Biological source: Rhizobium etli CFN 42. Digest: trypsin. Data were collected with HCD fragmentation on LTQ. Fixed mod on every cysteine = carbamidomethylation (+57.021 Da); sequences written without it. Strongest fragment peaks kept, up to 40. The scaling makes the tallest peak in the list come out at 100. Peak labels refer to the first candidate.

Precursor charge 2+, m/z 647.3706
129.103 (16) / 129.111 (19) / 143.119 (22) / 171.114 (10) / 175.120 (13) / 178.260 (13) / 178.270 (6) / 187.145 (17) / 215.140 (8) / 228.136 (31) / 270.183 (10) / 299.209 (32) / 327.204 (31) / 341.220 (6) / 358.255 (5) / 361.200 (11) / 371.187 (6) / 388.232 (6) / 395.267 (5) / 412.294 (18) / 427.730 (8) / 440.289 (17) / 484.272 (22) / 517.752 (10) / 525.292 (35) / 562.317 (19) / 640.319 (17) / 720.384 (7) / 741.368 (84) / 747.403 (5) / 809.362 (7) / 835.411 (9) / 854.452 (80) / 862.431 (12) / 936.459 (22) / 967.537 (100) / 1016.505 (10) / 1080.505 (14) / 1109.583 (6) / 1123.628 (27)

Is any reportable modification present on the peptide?
None.

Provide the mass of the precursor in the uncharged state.
Neutral mass = 2 × (m/z − 1.00728) = 1292.727 Da.

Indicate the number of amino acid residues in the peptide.
Length: 12 residues.

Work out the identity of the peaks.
{"y1 +R": 175.120, "y3 +NV": 388.232, "y4 +H": 525.292, "y5 +D": 640.319, "y6 +T": 741.368, "y6^2+": 371.187, "y7 +I": 854.452, "y7^2+": 427.730, "y8 +L": 967.537, "y8^2+": 484.272, "y10 +GV": 1123.628, "y10^2+": 562.317, "b2 +GI": 171.114, "b3 +G": 228.136, "b4 +V": 327.204, "b5 +L": 440.289, "a2": 143.119, "a4": 299.209, "a5": 412.294, "int IT-28": 187.145, "int IT": 215.140, "int IGV": 270.183}

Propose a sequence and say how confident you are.
GIGVLITDHNVR
Reliability: firm

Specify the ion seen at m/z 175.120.
The peak at m/z 175.120 is the ion y1, which here means the last residue (R), charge 1+.

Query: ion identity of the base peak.
You are looking at y8 at m/z 967.537, which corresponds to the last 8 residues (LITDHNVR), charge 1+.

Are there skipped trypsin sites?
The peptide contains none.